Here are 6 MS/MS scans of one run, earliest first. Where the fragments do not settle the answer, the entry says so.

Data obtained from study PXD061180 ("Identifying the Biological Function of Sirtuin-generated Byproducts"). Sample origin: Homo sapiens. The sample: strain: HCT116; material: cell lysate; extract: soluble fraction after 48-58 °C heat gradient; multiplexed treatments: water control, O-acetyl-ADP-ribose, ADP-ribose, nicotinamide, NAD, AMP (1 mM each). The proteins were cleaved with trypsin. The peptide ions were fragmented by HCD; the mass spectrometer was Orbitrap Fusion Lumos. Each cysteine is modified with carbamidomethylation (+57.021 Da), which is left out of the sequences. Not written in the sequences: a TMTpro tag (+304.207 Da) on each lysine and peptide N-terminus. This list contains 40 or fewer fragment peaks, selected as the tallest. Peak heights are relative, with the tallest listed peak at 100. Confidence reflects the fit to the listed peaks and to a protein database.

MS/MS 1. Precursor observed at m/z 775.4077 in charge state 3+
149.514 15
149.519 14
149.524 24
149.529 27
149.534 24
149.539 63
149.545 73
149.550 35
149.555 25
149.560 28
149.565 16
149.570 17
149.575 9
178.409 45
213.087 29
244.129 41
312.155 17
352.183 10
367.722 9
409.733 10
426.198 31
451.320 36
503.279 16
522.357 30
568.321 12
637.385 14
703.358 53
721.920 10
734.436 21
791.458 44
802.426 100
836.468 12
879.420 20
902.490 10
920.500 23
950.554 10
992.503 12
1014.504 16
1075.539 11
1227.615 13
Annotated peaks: no ion series assigned
First choice: none found

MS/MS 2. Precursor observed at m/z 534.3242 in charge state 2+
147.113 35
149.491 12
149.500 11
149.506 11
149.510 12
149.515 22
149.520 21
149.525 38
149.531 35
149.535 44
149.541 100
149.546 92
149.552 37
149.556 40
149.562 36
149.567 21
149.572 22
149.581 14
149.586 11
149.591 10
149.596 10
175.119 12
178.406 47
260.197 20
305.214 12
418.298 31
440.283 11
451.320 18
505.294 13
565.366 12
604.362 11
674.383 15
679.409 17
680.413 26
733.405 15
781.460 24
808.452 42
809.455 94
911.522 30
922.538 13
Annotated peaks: no ion series assigned
First choice: unidentified

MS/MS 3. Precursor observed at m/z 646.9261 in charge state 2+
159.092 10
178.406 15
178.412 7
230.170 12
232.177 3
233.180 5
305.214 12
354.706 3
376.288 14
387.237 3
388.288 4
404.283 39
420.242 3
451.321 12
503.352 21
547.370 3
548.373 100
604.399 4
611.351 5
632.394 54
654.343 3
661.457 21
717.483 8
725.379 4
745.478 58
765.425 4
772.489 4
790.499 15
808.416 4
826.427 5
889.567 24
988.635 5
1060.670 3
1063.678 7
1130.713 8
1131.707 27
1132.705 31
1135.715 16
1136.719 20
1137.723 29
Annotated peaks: no ion series assigned
First choice: unassigned

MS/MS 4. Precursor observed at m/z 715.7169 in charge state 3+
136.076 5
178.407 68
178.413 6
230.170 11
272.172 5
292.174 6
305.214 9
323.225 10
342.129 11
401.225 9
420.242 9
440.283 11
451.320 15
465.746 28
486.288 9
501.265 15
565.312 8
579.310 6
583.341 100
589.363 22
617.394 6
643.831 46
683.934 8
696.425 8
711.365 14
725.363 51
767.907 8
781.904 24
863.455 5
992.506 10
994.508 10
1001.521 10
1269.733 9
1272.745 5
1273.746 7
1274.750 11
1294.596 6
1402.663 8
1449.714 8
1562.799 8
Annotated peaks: no ion series assigned
First choice: not identified

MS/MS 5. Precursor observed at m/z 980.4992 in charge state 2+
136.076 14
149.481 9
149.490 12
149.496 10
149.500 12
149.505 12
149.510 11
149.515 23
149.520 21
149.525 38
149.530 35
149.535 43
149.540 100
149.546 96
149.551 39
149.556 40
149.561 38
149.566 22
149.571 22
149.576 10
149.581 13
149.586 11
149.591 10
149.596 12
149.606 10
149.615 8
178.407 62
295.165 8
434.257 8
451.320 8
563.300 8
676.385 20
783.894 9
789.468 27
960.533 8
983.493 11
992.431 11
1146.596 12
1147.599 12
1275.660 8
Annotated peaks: no ion series assigned
First choice: none found

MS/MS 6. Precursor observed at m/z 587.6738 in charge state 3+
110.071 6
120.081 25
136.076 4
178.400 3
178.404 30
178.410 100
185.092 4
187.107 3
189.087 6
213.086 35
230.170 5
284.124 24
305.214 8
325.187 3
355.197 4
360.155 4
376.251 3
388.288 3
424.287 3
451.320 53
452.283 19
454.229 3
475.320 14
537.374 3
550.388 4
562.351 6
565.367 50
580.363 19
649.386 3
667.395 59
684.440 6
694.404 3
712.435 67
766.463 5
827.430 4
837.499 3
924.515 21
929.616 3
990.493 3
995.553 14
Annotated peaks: no ion series assigned
First choice: none found